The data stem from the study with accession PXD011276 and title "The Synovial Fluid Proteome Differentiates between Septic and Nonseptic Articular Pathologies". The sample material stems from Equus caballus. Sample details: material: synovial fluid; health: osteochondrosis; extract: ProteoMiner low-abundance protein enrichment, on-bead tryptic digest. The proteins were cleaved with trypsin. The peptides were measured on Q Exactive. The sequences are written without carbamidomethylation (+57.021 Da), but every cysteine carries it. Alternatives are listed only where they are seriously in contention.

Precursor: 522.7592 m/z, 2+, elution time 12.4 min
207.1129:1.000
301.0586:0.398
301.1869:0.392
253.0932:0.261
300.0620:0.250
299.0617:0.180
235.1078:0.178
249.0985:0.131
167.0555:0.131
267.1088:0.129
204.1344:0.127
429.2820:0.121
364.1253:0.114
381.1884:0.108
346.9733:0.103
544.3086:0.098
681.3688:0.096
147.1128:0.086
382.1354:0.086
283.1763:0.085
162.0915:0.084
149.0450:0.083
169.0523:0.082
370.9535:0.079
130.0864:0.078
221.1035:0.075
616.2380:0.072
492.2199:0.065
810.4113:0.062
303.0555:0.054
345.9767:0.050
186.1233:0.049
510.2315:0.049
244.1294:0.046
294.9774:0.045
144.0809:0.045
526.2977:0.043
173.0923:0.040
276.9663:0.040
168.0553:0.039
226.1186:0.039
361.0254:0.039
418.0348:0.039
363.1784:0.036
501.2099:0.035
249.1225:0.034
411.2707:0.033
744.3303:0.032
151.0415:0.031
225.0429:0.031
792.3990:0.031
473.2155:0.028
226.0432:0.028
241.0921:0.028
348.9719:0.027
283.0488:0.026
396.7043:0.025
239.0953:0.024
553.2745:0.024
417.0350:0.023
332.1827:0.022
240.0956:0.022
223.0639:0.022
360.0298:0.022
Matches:
  SFEHDKPGK | near certain, 99%
Calculated monoisotopic mass: 1043.5036 Da
Share of listed intensity explained: 61%
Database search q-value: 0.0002
Protein's organism: Equus caballus
Measured neutral mass: 1043.504 Da
Residues the ladder does not order: S1-F2
Labelled peaks: 130.0864 [y1-NH3], 147.1128 [y1], 186.1233 [y2-H2O], 204.1344 [y2], 207.1129 [a2], 235.1078 [b2], 244.1294 [internal DK], 249.0985 [internal EH-H2O], 253.0932 [internal HD], 267.1088 [internal EH], 283.1763 [y3-H2O], 301.1869 [y3], 332.1827 [y6-H2O^2], 364.1253 [internal EHD-H2O], 381.1884 [internal HDK], 382.1354 [internal EHD], 396.7043 [y7-H2O^2], 411.2707 [y4-H2O], 429.2820 [y4], 473.2155 [a4], 501.2099 [b4], 510.2315 [internal EHDK], 526.2977 [y5-H2O], 544.3086 [y5], 616.2380 [b5], 681.3688 [y6], 744.3303 [b6], 792.3990 [y7-H2O], 810.4113 [y7]